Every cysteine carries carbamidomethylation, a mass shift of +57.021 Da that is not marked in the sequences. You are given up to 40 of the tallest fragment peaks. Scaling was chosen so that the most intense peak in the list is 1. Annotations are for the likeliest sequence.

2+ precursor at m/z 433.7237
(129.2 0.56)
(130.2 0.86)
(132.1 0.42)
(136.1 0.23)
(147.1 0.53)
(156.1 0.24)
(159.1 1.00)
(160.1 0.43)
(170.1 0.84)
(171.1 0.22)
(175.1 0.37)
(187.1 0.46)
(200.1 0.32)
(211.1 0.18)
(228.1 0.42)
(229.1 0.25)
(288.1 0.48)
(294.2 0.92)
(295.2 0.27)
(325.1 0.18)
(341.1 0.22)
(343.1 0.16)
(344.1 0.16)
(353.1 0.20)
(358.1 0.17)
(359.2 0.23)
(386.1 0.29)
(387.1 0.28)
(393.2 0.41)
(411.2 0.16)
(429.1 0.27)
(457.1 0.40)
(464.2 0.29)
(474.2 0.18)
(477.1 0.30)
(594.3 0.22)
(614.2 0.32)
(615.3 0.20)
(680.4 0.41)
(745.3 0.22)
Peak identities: y_1 +K at 147.1, y_2 +F at 294.2, y_3 +V at 393.2, y_4 +A at 464.2, y_6 +SE at 680.4, b_4 at 474.2, y_1-18 at 129.2
What it could be: {"WSEAVFK": "very strong"}
PTMs: none | Theoretical neutral mass: 865.4334 Da | Precursor error: -0.6 ppm | Matched intensity: 23% | Organism: Trichodesmium erythraeum | Precursor neutral mass: 865.433 Da | Residues whose order the peaks leave open: S2-E3

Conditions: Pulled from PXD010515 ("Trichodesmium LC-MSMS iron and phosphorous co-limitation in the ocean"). The specimen is from Trichodesmium erythraeum IMS101. Conditions of this sample: strain: IMS101. Protein cleavage by trypsin. Spectrometer: Orbitrap Fusion. Expect fragment mass errors of up to 0.5 m/z.